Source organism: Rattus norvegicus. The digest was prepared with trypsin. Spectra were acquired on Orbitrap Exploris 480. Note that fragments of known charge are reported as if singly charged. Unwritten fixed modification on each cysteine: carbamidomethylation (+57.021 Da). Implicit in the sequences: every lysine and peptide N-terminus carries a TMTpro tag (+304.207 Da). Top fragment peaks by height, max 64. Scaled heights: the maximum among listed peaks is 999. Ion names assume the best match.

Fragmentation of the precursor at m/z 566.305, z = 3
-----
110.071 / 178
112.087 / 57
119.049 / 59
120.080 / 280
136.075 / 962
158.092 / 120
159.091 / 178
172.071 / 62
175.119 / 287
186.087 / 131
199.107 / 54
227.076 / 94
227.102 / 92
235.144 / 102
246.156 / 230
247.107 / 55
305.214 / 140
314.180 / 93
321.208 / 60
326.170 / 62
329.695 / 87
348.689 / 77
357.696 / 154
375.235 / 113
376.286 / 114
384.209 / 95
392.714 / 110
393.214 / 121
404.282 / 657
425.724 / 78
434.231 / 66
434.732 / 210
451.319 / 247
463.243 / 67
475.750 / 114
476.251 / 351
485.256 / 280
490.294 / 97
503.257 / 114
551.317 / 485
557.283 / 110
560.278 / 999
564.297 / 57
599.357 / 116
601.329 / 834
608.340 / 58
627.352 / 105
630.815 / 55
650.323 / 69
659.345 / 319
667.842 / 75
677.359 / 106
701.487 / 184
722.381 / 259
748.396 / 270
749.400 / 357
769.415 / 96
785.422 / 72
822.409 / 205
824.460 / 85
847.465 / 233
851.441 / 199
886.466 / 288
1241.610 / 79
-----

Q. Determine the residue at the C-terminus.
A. Arginine, written R.

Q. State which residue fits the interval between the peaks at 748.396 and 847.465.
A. Between the peaks lies a gap of 99.069, matching valine (V), for which the residue mass is 99.068.

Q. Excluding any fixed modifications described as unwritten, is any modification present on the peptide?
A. Yep: oxidation on M2.

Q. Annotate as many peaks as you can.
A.
175.119	y1
375.235	y3
601.329	y5
748.396	y6
847.465	y7
404.282	b1
551.317	b2
608.340	b3
722.381	b4
158.092	y1-NH3
376.286	a1
326.170	int PEV
112.087	immonium R-NH3
120.080	immonium F
305.214	intact tag

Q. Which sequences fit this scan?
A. VM(ox)GNQVFPEVTR (near certain, 99%)

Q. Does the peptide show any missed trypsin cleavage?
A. Missed cleavages: none.